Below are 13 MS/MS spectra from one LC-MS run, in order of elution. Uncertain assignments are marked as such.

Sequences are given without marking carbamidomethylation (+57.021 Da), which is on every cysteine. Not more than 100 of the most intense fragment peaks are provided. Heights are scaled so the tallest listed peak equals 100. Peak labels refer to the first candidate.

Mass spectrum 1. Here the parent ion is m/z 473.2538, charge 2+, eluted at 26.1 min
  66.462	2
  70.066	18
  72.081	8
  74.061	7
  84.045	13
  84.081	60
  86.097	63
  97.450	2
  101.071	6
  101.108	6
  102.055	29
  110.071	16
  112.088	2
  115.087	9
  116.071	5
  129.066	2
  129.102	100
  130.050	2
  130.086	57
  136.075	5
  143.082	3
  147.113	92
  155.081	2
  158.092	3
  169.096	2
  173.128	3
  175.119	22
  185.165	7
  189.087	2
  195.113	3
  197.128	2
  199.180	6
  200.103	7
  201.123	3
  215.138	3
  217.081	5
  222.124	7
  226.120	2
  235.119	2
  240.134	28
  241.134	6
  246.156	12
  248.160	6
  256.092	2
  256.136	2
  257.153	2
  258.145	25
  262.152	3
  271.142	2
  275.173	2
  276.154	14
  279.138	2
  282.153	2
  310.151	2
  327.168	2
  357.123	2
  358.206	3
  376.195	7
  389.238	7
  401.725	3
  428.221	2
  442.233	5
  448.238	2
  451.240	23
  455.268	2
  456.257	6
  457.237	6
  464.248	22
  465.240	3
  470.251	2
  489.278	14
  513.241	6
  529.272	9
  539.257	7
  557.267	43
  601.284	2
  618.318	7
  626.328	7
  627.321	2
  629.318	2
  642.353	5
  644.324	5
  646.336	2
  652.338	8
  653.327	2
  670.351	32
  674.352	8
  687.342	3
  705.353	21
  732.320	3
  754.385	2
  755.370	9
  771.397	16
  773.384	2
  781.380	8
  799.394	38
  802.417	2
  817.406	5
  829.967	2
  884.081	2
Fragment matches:
* 74.061 = immonium T
* 84.045 = immonium E-H2O
* 84.081 = immonium K-NH3
* 86.097 = immonium L/I
* 101.071 = immonium Q
* 101.108 = immonium K
* 102.055 = immonium E
* 112.088 = immonium R-NH3
* 116.071 = a1+
* 129.102 = y1-H2O+
* 130.086 = y1-NH3+
* 147.113 = y1+
* 258.145 = y2-H2O+
* 276.154 = y2+
* 279.138 = b4++
* 282.153 = b2-H2O+
* 327.168 = b5-NH3++
* 389.238 = y3+
* 401.725 = y6++
* 428.221 = b3+
* 464.248 = p-H2O++
* 529.272 = a4+
* 539.257 = b4-H2O+
* 557.267 = b4+
* 629.318 = y5-NH3+
* 642.353 = a5+
* 646.336 = y5+
* 652.338 = b5-H2O+
* 653.327 = b5-NH3+
* 670.351 = b5+
* 771.397 = a6+
* 781.380 = b6-H2O+
* 799.394 = b6+
Sequence: (ac)-TRQELEK (high)

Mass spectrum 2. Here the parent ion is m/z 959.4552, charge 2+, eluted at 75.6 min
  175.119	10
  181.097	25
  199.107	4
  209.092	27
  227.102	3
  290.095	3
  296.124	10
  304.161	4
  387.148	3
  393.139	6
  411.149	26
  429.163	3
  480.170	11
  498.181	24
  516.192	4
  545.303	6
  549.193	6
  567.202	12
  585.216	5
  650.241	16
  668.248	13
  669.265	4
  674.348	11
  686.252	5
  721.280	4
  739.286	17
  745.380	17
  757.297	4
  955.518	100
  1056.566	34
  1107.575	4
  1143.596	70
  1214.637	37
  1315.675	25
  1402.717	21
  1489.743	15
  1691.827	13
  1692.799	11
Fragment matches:
* 175.119 = y1+
* 199.107 = a2+
* 209.092 = b2-H2O+
* 227.102 = b2+
* 290.095 = internal-SDS
* 296.124 = b3-H2O+
* 304.161 = y2+
* 387.148 = internal-PSDS
* 411.149 = b4-H2O+
* 429.163 = b4+
* 498.181 = b5-H2O+
* 516.192 = b5+
* 545.303 = y4+
* 585.216 = b6-H2O+
* 674.348 = y5+
* 686.252 = b7-H2O+
* 745.380 = y6+
* 757.297 = b8-H2O+
* 955.518 = y8+
* 1056.566 = y9+
* 1143.596 = y10+
* 1214.637 = y11+
* 1315.675 = y12+
* 1402.717 = y13+
* 1489.743 = y14+
Sequence: (ac)-SPSDSSTASTPIAEQIER (high)

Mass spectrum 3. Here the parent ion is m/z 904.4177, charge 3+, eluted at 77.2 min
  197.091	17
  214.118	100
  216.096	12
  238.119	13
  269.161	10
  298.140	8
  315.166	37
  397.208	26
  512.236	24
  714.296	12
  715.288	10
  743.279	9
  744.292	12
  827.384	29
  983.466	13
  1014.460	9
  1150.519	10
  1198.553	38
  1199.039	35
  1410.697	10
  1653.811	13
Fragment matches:
* 197.091 = b2-NH3+
* 214.118 = b2+
* 216.096 = internal-NT
* 298.140 = b3-NH3+
* 315.166 = b3+
* 397.208 = y3+
* 512.236 = y4+
* 714.296 = y6+
* 827.384 = y7+
* 1150.519 = y21++
* 1199.039 = y22++
* 1410.697 = y13+
* 1653.811 = y15+
Sequence: VNTPGSQ(deam)EEDSRPSSAQLLSDDSYK (very low); VNTPGSQEEDSRPSSAQ(deam)LLSDDSYK (very low); VNTPGSQEEDSRPSSAQLLSDDSYK picked at isotope +1 (very low)

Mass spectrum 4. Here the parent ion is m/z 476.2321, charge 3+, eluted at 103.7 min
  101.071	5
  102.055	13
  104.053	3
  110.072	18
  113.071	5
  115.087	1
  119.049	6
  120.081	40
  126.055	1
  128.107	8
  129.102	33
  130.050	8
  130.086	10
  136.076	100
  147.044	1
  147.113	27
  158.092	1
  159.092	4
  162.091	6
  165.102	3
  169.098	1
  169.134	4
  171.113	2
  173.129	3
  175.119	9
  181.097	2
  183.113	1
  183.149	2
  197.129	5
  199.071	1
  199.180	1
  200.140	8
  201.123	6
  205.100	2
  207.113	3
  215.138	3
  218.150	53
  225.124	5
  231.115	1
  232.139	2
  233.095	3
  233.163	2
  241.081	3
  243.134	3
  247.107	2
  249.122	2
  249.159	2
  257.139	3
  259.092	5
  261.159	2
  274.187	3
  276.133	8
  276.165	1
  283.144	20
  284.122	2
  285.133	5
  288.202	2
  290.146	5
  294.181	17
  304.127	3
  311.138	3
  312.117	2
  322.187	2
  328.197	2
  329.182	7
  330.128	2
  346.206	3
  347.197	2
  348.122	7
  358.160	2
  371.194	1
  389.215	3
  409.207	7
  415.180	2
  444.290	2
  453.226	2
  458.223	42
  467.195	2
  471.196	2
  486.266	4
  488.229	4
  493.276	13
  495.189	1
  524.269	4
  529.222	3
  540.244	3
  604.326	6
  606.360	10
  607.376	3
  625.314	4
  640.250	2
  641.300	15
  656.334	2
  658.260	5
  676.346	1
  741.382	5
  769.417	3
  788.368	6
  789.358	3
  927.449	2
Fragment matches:
* 101.071 = immonium Q
* 102.055 = immonium E
* 120.081 = immonium F
* 128.107 = a1+
* 129.102 = y1-H2O+
* 130.086 = y1-NH3+
* 136.076 = immonium Y
* 147.113 = y1+
* 200.140 = y2-H2O+
* 201.123 = y2-NH3+
* 215.138 = a2+
* 218.150 = y2+
* 225.124 = b2-H2O+
* 233.163 = internal-LF-CO
* 243.134 = b2+
* 261.159 = internal-LF
* 276.133 = internal-FQ
* 328.197 = y3-H2O+
* 329.182 = y3-NH3+
* 346.206 = y3+
* 358.160 = b3+
* 389.215 = internal-LFQ
* 415.180 = b4+
* 493.276 = y4+
* 529.222 = b5+
* 606.360 = y5+
* 640.250 = b6-H2O+
* 658.260 = b6+
* 769.417 = y6+
Sequence: (ac)-LSDGNEYLFQAK (high)

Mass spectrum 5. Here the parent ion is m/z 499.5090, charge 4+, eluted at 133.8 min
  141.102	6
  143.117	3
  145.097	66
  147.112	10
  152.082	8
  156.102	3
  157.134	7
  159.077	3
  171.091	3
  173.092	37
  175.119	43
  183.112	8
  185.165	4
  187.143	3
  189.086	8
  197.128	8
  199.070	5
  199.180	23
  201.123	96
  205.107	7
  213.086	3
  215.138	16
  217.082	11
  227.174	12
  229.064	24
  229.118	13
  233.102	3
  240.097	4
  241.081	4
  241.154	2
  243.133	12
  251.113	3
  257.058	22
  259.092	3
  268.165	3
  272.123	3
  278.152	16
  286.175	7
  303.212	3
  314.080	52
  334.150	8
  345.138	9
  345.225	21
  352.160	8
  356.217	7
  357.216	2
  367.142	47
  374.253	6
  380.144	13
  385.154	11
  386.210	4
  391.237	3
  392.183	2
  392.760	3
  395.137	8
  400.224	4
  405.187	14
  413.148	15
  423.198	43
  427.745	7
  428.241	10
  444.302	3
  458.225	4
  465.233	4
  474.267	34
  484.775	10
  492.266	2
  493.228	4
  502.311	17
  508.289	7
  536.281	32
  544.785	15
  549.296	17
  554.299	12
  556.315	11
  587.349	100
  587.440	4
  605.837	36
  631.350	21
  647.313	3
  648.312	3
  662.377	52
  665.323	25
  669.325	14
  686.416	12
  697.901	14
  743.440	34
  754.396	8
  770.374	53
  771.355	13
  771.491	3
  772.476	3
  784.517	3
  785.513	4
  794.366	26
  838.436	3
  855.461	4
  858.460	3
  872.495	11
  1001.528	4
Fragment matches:
* 152.082 = a1+
* 175.119 = y1+
* 233.102 = b2-H2O+
* 251.113 = b2+
* 268.165 = internal-TAL-H2O
* 286.175 = internal-TAL
* 303.212 = y2+
* 334.150 = b3-H2O+
* 345.138 = internal-SEQ
* 352.160 = b3+
* 374.253 = y3+
* 405.187 = b4-H2O+
* 423.198 = b4+
* 427.745 = y7-H2O++
* 428.241 = y7-NH3++
* 458.225 = internal-LSEQ
* 492.266 = y8-H2O++
* 502.311 = y4+
* 508.289 = a5+
* 536.281 = b5+
* 544.785 = y9++
* 631.350 = y5+
* 647.313 = b6-H2O+
* 665.323 = b6+
* 794.366 = b7+
* 855.461 = y7-NH3+
* 872.495 = y7+
* 1001.528 = y8+
Sequence: (ac)-HATALEELSEQLEQAKR (high)

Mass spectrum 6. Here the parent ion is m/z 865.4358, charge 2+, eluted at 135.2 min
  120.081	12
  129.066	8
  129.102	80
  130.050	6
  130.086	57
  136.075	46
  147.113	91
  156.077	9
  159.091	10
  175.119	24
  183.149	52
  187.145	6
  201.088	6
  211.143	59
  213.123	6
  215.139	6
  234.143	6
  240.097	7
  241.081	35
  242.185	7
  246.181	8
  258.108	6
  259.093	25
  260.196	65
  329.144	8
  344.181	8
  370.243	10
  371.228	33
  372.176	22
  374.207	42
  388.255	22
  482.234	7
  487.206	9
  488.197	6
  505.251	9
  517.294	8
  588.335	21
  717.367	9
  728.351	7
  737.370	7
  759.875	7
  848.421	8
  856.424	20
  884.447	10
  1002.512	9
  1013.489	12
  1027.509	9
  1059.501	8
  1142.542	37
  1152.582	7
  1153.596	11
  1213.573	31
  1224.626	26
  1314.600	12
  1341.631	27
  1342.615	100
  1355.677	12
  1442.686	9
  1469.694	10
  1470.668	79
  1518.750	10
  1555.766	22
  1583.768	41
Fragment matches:
* 129.102 = y1-H2O+
* 130.086 = y1-NH3+
* 147.113 = y1+
* 201.088 = internal-EA
* 240.097 = internal-QE-H2O
* 242.185 = y2-H2O+
* 258.108 = internal-QE
* 260.196 = y2+
* 329.144 = internal-QEA
* 370.243 = y3-H2O+
* 371.228 = y3-NH3+
* 388.255 = y3+
* 488.197 = b4+
* 517.294 = y4+
* 588.335 = y5+
* 717.367 = y6+
* 856.424 = p-H2O++
* 1013.489 = b8+
* 1142.542 = b9+
* 1213.573 = b10+
* 1342.615 = b11+
* 1442.686 = a12+
* 1470.668 = b12+
* 1555.766 = a13+
* 1583.768 = b13+
Sequence: (carb)-SELDQLRQEAEQLK (moderate)

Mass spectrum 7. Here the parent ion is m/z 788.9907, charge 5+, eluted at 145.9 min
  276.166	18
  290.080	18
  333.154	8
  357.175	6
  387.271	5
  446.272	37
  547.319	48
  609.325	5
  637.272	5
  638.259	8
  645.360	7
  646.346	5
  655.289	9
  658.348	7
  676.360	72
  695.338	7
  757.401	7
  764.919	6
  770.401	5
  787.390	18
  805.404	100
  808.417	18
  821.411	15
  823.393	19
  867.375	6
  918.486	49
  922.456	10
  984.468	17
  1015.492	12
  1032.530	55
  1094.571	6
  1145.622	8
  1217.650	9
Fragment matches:
* 276.166 = y2+
* 290.080 = internal-CE
* 357.175 = internal-ELN
* 446.272 = y4+
* 547.319 = y5+
* 637.272 = b5-H2O+
* 638.259 = b5-NH3+
* 655.289 = b5+
* 658.348 = y6-H2O+
* 676.360 = y6+
* 764.919 = b13++
* 787.390 = y7-H2O+
* 805.404 = y7+
* 867.375 = b7+
* 918.486 = y8+
* 1015.492 = y9-NH3+
* 1032.530 = y9+
* 1145.622 = y10+
Sequence: QM(ox)ELHPDKPPILLVAGKDDMEMCELNLEETGLTR picked at isotope +2 (high)

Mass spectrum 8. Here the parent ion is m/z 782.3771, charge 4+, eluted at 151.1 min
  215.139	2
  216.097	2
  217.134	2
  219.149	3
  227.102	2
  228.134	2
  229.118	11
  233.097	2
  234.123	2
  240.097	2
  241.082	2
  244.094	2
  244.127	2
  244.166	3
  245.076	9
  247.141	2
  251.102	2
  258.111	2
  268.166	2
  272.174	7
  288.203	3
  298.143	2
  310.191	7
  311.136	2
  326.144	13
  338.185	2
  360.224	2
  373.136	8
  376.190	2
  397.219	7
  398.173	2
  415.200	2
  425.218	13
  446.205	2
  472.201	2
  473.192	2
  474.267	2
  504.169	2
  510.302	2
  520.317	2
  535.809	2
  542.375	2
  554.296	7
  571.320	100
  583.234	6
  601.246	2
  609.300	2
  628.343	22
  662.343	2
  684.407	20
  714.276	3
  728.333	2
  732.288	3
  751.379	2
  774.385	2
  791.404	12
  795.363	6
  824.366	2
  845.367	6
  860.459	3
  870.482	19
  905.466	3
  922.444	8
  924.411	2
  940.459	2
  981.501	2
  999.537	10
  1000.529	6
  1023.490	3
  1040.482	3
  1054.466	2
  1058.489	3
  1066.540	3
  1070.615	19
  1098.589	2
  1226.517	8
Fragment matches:
* 228.134 = internal-LN
* 229.118 = b2+
* 240.097 = internal-EQ-H2O
* 244.127 = internal-KN(deam)
* 245.076 = internal-DE
* 251.102 = internal-SY
* 258.111 = internal-EQ
* 326.144 = internal-PNN
* 360.224 = y3+
* 373.136 = internal-DEQ
* 376.190 = internal-FVE
* 398.173 = internal-SYF
* 415.200 = internal-VEW
* 425.218 = internal-PNNV
* 472.201 = internal-VDEQ
* 473.192 = b4+
* 474.267 = y4+
* 554.296 = y5-NH3+
* 571.320 = y5+
* 583.234 = b5-H2O+
* 601.246 = b5+
* 609.300 = y15+++
* 684.407 = y6+
* 714.276 = b6-H2O+
* 732.288 = b6+
* 845.367 = b7+
* 870.482 = y7+
* 981.501 = y8-H2O+
* 999.537 = y8+
* 1040.482 = b9-H2O+
* 1058.489 = b9+
* 1098.589 = y9+
Sequence: EVDEQMLNVQNKN(deam)SSYFVEWIPNNVK picked at isotope +1 (low); EVDEQMLNVQN(deam)KNSSYFVEWIPNNVK picked at isotope +1 (very low); EVDEQMLNVQ(deam)NKNSSYFVEWIPNNVK picked at isotope +1 (very low)

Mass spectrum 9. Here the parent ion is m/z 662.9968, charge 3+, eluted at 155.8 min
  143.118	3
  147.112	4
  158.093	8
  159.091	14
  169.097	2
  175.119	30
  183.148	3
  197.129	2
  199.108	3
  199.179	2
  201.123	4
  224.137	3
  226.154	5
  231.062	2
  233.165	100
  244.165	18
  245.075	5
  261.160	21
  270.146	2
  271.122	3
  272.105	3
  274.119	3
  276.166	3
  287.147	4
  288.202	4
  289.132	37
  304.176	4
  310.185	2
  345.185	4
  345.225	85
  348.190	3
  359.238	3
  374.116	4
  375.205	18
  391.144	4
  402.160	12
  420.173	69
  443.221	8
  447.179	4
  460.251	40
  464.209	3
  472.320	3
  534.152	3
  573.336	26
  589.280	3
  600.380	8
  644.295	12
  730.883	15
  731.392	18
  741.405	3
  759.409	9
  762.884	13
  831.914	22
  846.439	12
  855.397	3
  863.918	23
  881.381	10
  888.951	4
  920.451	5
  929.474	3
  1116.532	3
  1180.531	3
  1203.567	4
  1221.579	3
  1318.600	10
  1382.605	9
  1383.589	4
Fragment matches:
* 158.093 = y1-NH3+
* 159.091 = immonium W
* 175.119 = y1+
* 201.123 = internal-LS
* 233.165 = a2+
* 261.160 = b2+
* 274.119 = internal-SW
* 288.202 = y2+
* 304.176 = internal-FR
* 345.225 = y3+
* 348.190 = b3+
* 443.221 = y4-NH3+
* 460.251 = y4+
* 573.336 = y5+
* 730.883 = y12-CH4SO++
* 759.409 = y6+
* 762.884 = y12++
* 831.914 = y14-CH4SO++
* 846.439 = y7+
* 855.397 = y14-NH3++
* 863.918 = y14++
* 920.451 = y15++
* 1203.567 = y10-H2O+
* 1221.579 = y10+
Sequence: FLSDFRDLM(ox)SWIN(deam)GIR (very high)

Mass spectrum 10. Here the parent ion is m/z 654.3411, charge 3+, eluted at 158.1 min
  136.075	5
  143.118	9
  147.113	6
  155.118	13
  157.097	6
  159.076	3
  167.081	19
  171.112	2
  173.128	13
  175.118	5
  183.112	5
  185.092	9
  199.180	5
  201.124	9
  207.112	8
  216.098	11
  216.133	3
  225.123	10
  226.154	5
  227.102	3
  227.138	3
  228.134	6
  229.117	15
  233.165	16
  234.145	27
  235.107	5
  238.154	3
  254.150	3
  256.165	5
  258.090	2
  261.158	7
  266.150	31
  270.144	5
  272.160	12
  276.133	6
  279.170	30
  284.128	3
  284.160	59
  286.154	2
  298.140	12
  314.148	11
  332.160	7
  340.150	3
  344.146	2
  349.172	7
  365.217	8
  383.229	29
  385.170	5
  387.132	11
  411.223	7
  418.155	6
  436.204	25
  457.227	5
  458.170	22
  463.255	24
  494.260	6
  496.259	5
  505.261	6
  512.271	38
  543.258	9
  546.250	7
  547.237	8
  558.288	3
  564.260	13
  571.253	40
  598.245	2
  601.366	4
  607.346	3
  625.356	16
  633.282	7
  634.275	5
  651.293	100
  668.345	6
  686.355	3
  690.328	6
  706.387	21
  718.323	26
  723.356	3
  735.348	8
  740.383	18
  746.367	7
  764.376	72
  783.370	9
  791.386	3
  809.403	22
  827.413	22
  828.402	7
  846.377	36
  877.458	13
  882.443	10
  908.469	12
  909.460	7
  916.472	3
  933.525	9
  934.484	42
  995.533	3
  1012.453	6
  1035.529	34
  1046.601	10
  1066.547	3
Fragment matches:
* 143.118 = internal-GL-CO
* 147.113 = y1+
* 159.076 = internal-TG
* 171.112 = internal-GL
* 173.128 = internal-VT-CO
* 183.112 = internal-VT-H2O
* 201.124 = internal-VT
* 216.098 = internal-SQ
* 216.133 = y2-H2O+
* 228.134 = internal-QV
* 229.117 = internal-VE
* 234.145 = y2+
* 254.150 = internal-TGL-H2O
* 256.165 = a2+
* 266.150 = b2-H2O+
* 272.160 = internal-TGL
* 284.160 = b2+
* 349.172 = y3+
* 365.217 = b3-H2O+
* 383.229 = b3+
* 418.155 = internal-SQSD
* 436.204 = y4+
* 457.227 = internal-VELD
* 494.260 = b4-H2O+
* 512.271 = b4+
* 546.250 = y5-H2O+
* 547.237 = y5-NH3+
* 564.260 = y5+
* 607.346 = b5-H2O+
* 625.356 = b5+
* 633.282 = y6-H2O+
* 651.293 = y6+
* 723.356 = b6-NH3+
* 740.383 = b6+
* 746.367 = y7-H2O+
* 764.376 = y7+
* 809.403 = b7-H2O+
* 827.413 = b7+
* 877.458 = y8+
* 908.469 = b8-H2O+
* 909.460 = b8-NH3+
* 916.472 = y9-H2O+
* 934.484 = y9+
* 1035.529 = y10+
* 1066.547 = b10-H2O+
Sequence: (ac)-LQVELDSVTGLLSQSDSK (high)

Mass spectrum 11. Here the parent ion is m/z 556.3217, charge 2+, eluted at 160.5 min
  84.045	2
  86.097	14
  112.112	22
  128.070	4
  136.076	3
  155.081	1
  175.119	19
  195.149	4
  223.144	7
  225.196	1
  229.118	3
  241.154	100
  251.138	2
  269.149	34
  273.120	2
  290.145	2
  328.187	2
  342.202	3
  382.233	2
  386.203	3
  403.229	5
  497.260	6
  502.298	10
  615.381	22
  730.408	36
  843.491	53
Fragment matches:
* 84.045 = immonium E-H2O
* 86.097 = immonium L/I
* 128.070 = a1+
* 175.119 = y1+
* 229.118 = internal-ID
* 241.154 = a2+
* 251.138 = b2-H2O+
* 269.149 = b2+
* 273.120 = y2-NH3+
* 290.145 = y2+
* 328.187 = internal-DLV
* 342.202 = internal-IID
* 382.233 = b3+
* 386.203 = y3-NH3+
* 403.229 = y3+
* 497.260 = b4+
* 502.298 = y4+
* 615.381 = y5+
* 730.408 = y6+
* 843.491 = y7+
Sequence: (+26)-EIIDLVLDR (high)

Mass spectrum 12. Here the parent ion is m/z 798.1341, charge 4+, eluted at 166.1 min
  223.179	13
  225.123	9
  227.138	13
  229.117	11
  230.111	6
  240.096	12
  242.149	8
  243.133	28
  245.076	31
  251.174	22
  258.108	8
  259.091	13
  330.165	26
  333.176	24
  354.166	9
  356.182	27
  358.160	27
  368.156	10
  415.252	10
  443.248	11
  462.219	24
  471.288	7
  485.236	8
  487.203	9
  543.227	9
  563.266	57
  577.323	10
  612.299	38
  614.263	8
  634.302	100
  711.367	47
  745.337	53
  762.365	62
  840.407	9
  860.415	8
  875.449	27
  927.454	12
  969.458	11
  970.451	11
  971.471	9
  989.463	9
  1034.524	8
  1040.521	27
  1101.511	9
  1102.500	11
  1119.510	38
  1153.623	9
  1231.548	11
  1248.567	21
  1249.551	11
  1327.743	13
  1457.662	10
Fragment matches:
* 225.123 = internal-LE-H2O
* 227.138 = b2+
* 229.117 = internal-VE
* 240.096 = internal-EQ-H2O
* 242.149 = internal-QL
* 243.133 = internal-LE
* 245.076 = internal-ED
* 258.108 = internal-EQ
* 259.091 = internal-EE
* 333.176 = y3+
* 356.182 = b3+
* 358.160 = internal-VEE
* 462.219 = y4+
* 485.236 = internal-EQQV
* 487.203 = internal-ELED
* 563.266 = y5+
* 612.299 = b5+
* 634.302 = y6+
* 711.367 = b6+
* 745.337 = y7-NH3+
* 762.365 = y7+
* 840.407 = b7+
* 875.449 = y8+
* 969.458 = b8+
* 971.471 = b16++
* 1101.511 = y10-H2O+
* 1102.500 = y10-NH3+
* 1119.510 = y10+
* 1231.548 = y11-NH3+
* 1248.567 = y11+
Sequence: (ac)-ALEQQVEEMKTQLEELEDELQATEDAK (high)

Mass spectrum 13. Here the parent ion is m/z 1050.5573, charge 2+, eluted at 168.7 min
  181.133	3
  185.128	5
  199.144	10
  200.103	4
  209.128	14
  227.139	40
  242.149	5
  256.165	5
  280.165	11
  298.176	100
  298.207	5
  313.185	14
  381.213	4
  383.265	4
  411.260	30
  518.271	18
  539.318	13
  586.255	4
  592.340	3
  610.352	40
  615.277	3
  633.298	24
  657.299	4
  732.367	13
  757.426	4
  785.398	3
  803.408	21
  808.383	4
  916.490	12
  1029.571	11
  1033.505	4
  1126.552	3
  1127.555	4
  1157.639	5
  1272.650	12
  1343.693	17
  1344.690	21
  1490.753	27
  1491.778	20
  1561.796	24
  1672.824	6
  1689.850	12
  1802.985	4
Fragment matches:
* 185.128 = internal-AL
* 199.144 = a2+
* 200.103 = internal-QA
* 209.128 = b2-H2O+
* 227.139 = b2+
* 242.149 = internal-LQ
* 256.165 = internal-AAL
* 280.165 = b3-H2O+
* 298.176 = b3+
* 313.185 = internal-ALQ
* 381.213 = y3+
* 383.265 = a4+
* 411.260 = b4+
* 518.271 = y4+
* 539.318 = b5+
* 592.340 = b6-H2O+
* 610.352 = b6+
* 633.298 = y5+
* 732.367 = y6+
* 757.426 = b7+
* 785.398 = y7-H2O+
* 803.408 = y7+
* 916.490 = y8+
* 1029.571 = y9+
* 1157.639 = y10+
* 1272.650 = y11+
* 1343.693 = y12+
* 1344.690 = y12+ iso1
* 1490.753 = y13+
* 1561.796 = y14+
* 1672.824 = y15-NH3+
* 1689.850 = y15+
Sequence: (ac)-IAALQAFADQLIAVDHYAK (high)

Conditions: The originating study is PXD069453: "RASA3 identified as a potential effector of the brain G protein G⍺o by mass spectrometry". Material from Mus musculus was analysed. Sample conditions: material: whole brain lysate immunoprecipitate; treatment: anti-Gαo IP, GDP; dose: 100 µM nucleotide; extract: gel plug in-gel tryptic digest. Digestion protease: trypsin. Spectra from Q Exactive Plus.